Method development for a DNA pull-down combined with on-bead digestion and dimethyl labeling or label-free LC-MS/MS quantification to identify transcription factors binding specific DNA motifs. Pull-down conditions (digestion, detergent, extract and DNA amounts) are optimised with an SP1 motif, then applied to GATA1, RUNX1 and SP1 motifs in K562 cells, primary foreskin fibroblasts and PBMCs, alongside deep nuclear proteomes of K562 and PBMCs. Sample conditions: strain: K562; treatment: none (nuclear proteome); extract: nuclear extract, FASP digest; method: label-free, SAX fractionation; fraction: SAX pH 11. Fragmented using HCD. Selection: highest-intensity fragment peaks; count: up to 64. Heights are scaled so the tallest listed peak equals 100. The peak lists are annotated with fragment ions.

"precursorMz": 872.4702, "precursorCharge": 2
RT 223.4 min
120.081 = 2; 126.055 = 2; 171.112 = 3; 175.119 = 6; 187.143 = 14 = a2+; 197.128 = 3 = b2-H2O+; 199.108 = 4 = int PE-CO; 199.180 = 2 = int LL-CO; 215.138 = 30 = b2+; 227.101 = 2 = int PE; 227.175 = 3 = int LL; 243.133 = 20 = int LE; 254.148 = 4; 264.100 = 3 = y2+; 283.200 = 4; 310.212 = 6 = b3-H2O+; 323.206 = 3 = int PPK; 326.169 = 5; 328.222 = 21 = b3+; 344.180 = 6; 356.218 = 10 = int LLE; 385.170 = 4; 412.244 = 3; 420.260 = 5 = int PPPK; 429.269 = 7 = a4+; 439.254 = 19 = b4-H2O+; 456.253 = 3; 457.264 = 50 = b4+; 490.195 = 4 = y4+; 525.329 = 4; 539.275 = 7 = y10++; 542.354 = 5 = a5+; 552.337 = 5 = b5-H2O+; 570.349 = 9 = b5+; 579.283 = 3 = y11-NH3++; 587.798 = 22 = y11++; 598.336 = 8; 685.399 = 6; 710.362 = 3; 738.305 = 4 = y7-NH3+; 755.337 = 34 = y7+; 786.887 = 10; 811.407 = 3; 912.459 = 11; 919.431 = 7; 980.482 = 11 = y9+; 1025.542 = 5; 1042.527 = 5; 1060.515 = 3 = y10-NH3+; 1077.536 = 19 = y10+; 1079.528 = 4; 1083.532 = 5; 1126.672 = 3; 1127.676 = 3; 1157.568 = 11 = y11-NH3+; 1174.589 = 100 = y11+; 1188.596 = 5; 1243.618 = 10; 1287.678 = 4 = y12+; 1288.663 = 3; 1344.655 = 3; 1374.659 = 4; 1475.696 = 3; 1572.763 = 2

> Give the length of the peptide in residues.
Number of residues: 16.

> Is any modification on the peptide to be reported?
None.

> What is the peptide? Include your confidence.
TLLEIPPPKPPAPEMN
Est. probability: 99%
Alternative assignments: -

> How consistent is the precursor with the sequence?
The calculated m/z equals 872.4711; accordingly, the error equals -1.1 ppm.